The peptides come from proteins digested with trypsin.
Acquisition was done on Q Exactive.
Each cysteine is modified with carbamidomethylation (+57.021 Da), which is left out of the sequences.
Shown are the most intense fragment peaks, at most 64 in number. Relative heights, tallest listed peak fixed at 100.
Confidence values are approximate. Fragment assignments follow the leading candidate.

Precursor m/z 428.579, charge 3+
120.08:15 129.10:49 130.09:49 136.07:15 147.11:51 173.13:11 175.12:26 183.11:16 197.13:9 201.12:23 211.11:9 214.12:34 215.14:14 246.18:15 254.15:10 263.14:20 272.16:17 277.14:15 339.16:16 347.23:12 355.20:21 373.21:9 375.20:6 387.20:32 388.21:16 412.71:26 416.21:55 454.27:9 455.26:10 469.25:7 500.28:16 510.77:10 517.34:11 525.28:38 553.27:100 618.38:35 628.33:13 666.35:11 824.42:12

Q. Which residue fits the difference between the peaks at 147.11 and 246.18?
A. The peaks are 99.07 apart, matching valine (V) with residue mass 99.07.

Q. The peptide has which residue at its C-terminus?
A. Lysine, written K.

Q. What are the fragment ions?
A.
147.11 y1+
246.18 y2+
347.23 y3+
517.34 y5+
618.38 y6+
416.21 b3+
553.27 b4+
277.14 b4++
666.35 b5+
824.42 b7+
412.71 b7++
469.25 b8++
129.10 y1-H2O+
130.09 y1-NH3+
375.20 b6-H2O++
510.77 b9-H2O++
388.21 a3+
173.13 int TV-CO
183.11 int TV-H2O
197.13 int IT-H2O
201.12 int TV
215.14 int IT
254.15 int ITG-H2O
272.16 int ITG
373.21 int TGLT

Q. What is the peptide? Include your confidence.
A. RMQHITGLTVK (confidence 99%)

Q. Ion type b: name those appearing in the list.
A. b3, b4, b5, b7 and b8.

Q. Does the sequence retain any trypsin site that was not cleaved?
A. Missed sites: 1, after R1.

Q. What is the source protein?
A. procollagen-proline 4-dioxygenase (P4ha2, A0A8I6ASK1), residues 401 to 411; number of other genes with the same peptide: 1.